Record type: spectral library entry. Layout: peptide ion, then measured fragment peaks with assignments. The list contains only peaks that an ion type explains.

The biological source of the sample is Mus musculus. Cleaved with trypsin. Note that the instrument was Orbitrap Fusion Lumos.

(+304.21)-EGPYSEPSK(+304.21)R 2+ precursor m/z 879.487
175.119 20.8% [y1+]
305.214 35.4% [tag ion]
406.262 16.3% [a1+]
434.257 46.9% [b1+]
491.278 18.7% [b2+]
590.395 2.9% [y2-NH3+]
607.420 3.4% [y2+]
617.392 4.5% [internal-PSK(+304.21)]
723.399 8.1% [a4+]
751.394 9.2% [b4+]
773.493 4.4% [y4-H2O+]
774.479 31.4% [y4-NH3+]
791.506 100.0% [y4+]
810.432 2.9% [a5+]
838.426 9.2% [b5+]
870.477 5.9% [p-H2O++]
903.523 4.2% [y5-NH3+]
920.549 10.0% [y5+]
939.473 6.3% [a6+]
949.455 3.7% [b6-H2O+]
967.469 24.7% [b6+]
990.554 3.1% [y6-NH3+]
1007.581 13.4% [y6+]
1267.696 20.0% [y8+]
1306.706 4.2% [y9-H2O+]
1307.694 9.0% [y9-NH3+]
1324.718 87.4% [y9+]
Confidence: 99%